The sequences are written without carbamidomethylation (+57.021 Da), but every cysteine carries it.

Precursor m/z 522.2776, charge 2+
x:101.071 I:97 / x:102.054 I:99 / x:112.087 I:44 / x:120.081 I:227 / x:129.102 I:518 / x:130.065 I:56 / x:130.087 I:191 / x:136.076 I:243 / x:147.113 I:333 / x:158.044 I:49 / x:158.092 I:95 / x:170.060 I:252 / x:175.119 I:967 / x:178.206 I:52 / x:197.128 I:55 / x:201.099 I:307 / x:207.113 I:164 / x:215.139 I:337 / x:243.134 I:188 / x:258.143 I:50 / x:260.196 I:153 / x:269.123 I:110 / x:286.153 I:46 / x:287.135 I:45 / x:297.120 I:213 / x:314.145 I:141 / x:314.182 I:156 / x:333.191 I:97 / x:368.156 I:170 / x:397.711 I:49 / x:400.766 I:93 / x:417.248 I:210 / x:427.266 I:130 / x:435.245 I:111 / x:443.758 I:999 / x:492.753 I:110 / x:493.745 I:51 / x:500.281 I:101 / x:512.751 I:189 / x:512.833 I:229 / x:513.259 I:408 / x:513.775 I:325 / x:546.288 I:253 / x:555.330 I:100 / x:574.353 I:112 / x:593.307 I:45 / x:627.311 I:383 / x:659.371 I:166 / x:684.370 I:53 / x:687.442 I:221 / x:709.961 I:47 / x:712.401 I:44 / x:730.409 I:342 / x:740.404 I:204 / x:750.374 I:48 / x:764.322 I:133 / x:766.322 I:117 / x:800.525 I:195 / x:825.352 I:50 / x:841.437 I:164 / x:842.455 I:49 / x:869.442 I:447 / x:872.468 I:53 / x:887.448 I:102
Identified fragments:
  175.119 y1
  417.248 y3
  546.288 y4
  659.371 y5
  730.409 y6
  443.758 y7++
  158.044 b1
  314.145 b2
  627.311 b5
  740.404 b6
  869.442 b7
  158.092 y1-NH3
  287.135 y2-NH3
  712.401 y6-H2O
  435.245 y7-NH3++
  297.120 b2-NH3
  368.156 b3-NH3
  286.153 a2
  841.437 a7
  215.139 internal-IE-CO
  243.134 internal-IE
  102.054 imm. E
  112.087 imm. R-NH3
Interpretation: (+42.01)-DRAIELER - 0.85
Modified residues: acetylation on the N-terminus
Formula: C43H74N14O16
Backbone bonds with an ion: 7 of 7

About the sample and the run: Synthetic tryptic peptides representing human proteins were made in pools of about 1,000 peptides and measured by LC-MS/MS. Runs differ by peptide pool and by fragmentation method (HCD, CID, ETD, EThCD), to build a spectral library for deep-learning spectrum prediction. Conditions of this sample: run type: standard; material: synthetic tryptic peptide pool. Setup: Orbitrap Fusion ETD, HCD. Material: synthetic peptides.